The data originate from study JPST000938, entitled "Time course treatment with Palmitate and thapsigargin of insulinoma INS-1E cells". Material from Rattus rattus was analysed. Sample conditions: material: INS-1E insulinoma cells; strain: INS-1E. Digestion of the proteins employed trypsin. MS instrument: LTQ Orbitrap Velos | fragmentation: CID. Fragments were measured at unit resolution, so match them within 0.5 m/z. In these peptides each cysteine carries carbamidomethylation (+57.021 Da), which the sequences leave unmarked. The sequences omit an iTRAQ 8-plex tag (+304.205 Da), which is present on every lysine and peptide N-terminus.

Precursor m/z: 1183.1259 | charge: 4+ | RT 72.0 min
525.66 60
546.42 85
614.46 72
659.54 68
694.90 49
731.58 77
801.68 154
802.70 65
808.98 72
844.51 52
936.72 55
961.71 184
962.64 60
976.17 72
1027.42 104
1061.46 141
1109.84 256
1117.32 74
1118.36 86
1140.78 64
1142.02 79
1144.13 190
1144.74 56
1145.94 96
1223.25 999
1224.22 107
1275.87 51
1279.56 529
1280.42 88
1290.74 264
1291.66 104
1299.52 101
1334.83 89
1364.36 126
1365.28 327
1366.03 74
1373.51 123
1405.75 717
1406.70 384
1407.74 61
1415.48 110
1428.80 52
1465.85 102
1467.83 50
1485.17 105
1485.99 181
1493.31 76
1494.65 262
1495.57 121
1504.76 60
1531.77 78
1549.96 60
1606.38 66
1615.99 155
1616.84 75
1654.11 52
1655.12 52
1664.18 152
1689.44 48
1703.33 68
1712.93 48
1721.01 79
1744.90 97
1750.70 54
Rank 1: LQIAACSNQDPLQGTTGLIPLLGIDVW[Dioxidation]EHAYYLQYK
ID confidence: 0.35
Also possible: none of these (0.65)
Measured neutral mass: 4728.474 Da
Peak identities:
- 546.42: b2+
- 614.46: y2+
- 659.54: b3+
- 801.68: b5+
- 802.70: b5+ isotope
- 961.71: b6+
- 962.64: b6+ isotope
- 976.17: y12++
- 1061.46: y14++
- 1144.74: b8-H2O+
- 1279.56: y18++
- 1290.74: b9+
- 1291.66: b9+ isotope
- 1364.36: y20++
- 1405.75: b10+
- 1406.70: b10+ isotope
- 1615.99: b12+
- 1616.84: b12+ isotope
- 1654.11: y26-H2O++